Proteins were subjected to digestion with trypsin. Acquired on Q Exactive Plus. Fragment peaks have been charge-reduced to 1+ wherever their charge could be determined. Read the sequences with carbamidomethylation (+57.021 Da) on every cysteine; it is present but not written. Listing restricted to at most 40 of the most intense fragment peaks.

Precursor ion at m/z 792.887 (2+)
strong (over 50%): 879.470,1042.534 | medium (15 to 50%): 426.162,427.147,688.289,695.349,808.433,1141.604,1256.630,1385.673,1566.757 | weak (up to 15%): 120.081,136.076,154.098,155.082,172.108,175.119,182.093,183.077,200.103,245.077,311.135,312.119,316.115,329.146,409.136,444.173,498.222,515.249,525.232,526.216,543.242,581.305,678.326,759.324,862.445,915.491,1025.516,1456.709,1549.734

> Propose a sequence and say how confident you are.
QAEDVYAINSTFAR (very strong)

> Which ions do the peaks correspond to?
[(175.119, "y1 +R"), (581.305, "y5"), (695.349, "y6 +N"), (808.433, "y7 +I"), (879.470, "y8 +A"), (1042.534, "y9 +Y"), (1141.604, "y10 +V"), (1256.630, "y11 +D"), (1385.673, "y12 +E"), (1456.709, "y13 +A"), (200.103, "b2 +QA"), (329.146, "b3 +E"), (444.173, "b4 +D"), (543.242, "b5 +V"), (678.326, "y6-NH3"), (862.445, "y8-NH3"), (1025.516, "y9-NH3"), (182.093, "b2-H2O"), (183.077, "b2-NH3"), (311.135, "b3-H2O"), (312.119, "b3-NH3"), (426.162, "b4-H2O"), (427.147, "b4-NH3"), (525.232, "b5-H2O"), (526.216, "b5-NH3"), (688.289, "b6-H2O"), (172.108, "a2"), (515.249, "a5"), (245.077, "int(ED)"), (316.115, "int(AED)"), (120.081, "F immonium"), (136.076, "Y immonium")]

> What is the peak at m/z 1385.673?
The signal at m/z 1385.673 corresponds to y12, namely the last 12 residues (EDVYAINSTFAR), charge 1+.